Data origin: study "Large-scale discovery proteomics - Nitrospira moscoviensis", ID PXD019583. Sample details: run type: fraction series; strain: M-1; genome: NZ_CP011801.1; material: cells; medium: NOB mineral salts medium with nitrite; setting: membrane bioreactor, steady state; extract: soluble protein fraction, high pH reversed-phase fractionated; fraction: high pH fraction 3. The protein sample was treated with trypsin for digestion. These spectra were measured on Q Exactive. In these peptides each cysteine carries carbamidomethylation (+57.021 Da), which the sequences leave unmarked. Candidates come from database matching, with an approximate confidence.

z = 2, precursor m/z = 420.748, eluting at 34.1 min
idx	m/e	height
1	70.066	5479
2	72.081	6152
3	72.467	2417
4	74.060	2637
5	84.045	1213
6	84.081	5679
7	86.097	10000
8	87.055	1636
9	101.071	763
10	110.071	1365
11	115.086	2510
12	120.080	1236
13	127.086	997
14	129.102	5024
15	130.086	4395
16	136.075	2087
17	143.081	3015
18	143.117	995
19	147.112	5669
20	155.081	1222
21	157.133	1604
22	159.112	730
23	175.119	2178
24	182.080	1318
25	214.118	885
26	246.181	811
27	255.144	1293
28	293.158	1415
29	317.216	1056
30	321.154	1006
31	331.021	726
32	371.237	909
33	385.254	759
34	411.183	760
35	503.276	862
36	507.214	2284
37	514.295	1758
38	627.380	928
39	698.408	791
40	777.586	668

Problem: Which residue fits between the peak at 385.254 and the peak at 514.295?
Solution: The two peaks differ by 129.041; this matches glutamate (E), residue mass 129.043.

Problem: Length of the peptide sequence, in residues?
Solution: Peptide length = 8 residues.

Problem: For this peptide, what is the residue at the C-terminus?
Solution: Arginine, written R.

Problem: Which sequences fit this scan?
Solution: AAALELPR
Estimated confidence: 0.99
Lower-ranked matches: none

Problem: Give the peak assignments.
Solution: P immonium = 70.066 | E-H2O immonium = 84.045 | L/I immonium = 86.097 | a2 = 115.086 | b2 = 143.081 | y1 = 175.119 | b3 = 214.118 | y2-NH3 = 255.144 | y3 = 385.254 | y4 = 514.295 | y5 = 627.380 | y6 = 698.408

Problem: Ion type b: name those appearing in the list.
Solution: b2 and b3.

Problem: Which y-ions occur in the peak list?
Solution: y1, y3, y4, y5 and y6.

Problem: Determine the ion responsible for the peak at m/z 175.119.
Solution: m/z 175.119 corresponds to y1, i.e. the last residue (R), charge 1+.

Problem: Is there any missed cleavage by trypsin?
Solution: Zero.